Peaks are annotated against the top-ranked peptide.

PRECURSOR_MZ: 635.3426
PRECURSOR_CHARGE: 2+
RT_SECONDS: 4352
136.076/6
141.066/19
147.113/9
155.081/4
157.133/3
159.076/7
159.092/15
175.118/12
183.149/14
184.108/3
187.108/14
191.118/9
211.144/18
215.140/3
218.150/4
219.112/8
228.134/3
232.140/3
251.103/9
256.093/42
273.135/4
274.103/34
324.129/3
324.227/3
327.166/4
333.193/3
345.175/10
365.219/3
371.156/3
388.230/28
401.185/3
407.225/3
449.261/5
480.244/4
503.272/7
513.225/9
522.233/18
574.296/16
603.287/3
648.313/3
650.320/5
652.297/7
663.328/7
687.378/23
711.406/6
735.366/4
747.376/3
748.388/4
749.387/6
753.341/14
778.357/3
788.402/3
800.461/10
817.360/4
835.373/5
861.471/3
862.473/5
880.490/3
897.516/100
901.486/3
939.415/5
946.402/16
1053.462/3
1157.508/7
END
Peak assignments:
897.516 → y9
256.093 → b3-H2O
274.103 → b3
388.230 → y4
687.378 → y7
141.066 → b2-H2O
211.144 → internal PL
574.296 → y6
183.149 → internal PL-CO
175.118 → y1
800.461 → y8
159.076 → b2
449.261 → y9(2+)
880.490 → y9-NH3
324.227 → internal PLI
Likeliest peptide: GTDVPLIADGGVR, 99%
Modified residues: none; Elemental formula: C54H92N16O19; Theoretical neutral mass: 1268.6725 Da; Error: -1.4 ppm; Bond coverage: 8 of 12; Protein match: Inosine-5'-monophosphate dehydrogenase (guaB, Q1LND2); Order not shown by the fragments: G1-T2, A8-D9, G10-V12
Looks chimeric with: FANWTGDDFAK [z=2] - y1 147.113, y2 218.150, b2 219.112, y3 365.219, y4 480.244, y6 652.297, y7 753.341, y8 939.415, y9 1053.462

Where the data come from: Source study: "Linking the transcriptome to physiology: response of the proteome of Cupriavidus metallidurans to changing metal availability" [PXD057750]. The sample was sourced from Cupriavidus metallidurans CH34. Experimental condition: medium: Tris-buffered mineral salt medium with sodium gluconate. Digestion: trypsin. Which instrument and fragmentation? Orbitrap Exploris 480 and HCD.